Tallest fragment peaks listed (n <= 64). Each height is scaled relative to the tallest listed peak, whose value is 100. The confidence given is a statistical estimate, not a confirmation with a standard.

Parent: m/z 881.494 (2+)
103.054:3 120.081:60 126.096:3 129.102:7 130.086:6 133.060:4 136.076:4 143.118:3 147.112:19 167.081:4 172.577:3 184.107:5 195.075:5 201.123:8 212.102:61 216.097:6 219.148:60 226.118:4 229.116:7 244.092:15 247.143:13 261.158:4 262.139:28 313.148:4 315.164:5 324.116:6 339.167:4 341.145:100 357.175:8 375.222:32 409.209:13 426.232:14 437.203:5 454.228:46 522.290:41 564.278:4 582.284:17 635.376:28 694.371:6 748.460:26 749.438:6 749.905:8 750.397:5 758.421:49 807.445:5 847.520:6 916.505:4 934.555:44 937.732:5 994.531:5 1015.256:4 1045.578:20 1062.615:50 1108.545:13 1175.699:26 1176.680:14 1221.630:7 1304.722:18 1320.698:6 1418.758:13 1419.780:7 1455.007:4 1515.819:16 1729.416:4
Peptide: FVPNEIQSVIIFLDK
Match confidence: 99%
Bonds covered: 11 of 14 | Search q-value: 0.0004 | From protein: Nck-associated protein 1 homolog (napA, Q869Q3) | Position in protein: 1099-1113 | Neutral mass: 1760.973 Da | Residues whose order the peaks leave open: F1-V2, P3-E5
Fragment matches:
341.145: internal-PNE
212.102: internal-PN
120.081: imm F
219.148: a(2)
1062.615: y(9)
758.421: y(13)²⁺
454.228: internal-PNEI
934.555: y(8)
522.290: y(4)
375.222: y(3)
262.139: y(2)
635.376: y(5)
1175.699: y(10)
748.460: y(6)
1045.578: y(9)-NH3
147.112: y(1)
582.284: internal-PNEIQ
244.092: internal-NE
247.143: b(2)
749.905: y(13)-NH3²⁺
201.123: internal-LD-CO
357.175: internal-NEI
129.102: y(1)-H2O
229.116: internal-LD
216.097: internal-QS
847.520: y(7)
130.086: y(1)-NH3
184.107: internal-PN-CO
315.164: internal-QSV
261.158: internal-IF
339.167: internal-NEI-H2O

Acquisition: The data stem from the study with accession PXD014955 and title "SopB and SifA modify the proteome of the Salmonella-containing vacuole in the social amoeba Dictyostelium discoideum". Species in the dataset: Dictyostelium discoideum and Salmonella enterica subsp. enterica serovar Typhimurium str. 14028S. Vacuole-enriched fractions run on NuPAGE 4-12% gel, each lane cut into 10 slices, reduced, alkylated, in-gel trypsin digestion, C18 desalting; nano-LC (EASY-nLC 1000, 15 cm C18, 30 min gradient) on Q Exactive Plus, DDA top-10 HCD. The sample: fraction: gel slice 3. The digesting enzyme was trypsin. Fragmentation mode: HCD.